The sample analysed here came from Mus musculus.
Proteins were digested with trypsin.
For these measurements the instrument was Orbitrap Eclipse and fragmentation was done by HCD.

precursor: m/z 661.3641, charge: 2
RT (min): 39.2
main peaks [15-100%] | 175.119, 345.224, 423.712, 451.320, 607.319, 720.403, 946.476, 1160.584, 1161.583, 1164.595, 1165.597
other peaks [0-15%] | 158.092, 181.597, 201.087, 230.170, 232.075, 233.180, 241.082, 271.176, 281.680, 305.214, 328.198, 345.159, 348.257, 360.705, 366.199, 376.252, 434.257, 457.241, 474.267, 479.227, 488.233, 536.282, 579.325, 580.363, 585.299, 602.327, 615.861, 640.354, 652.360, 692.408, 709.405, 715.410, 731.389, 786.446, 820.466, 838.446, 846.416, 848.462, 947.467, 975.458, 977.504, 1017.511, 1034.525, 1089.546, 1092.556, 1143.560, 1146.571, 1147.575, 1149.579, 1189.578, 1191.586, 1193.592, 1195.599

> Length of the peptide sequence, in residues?
9 residues in total.

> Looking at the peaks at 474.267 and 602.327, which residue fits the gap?
Peak-to-peak difference 128.060; matches glutamine (Q), residue mass 128.059.

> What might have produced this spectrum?
[+304.2071]-AC[+57.0215]ALQEGLR (secure, 99%)

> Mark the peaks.
y3 (345.224), y1 (175.119), b3 (607.319), b4 (720.403), y8 (946.476), b5 (848.462), b2 (536.282), b7 (1034.525), b1 (376.252), y1-NH3 (158.092), y7 (786.446), b6 (977.504), intact tag (305.214), y3-NH3 (328.198), y6 (715.410), internal C[+57.0215]AL (345.159), a4 (692.408), a1 (348.257), y4 (474.267), y4-NH3 (457.241), a3 (579.325), p-H2O²⁺ (652.360), y5 (602.327), y8+i (947.467), y5-NH3 (585.299), y2-NH3 (271.176), a5 (820.466)

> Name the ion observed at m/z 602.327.
m/z 602.327 is due to y5, that is, the last 5 residues (QEGLR), charge 1+.

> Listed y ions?
y1, y3, y4, y5, y6, y7 and y8.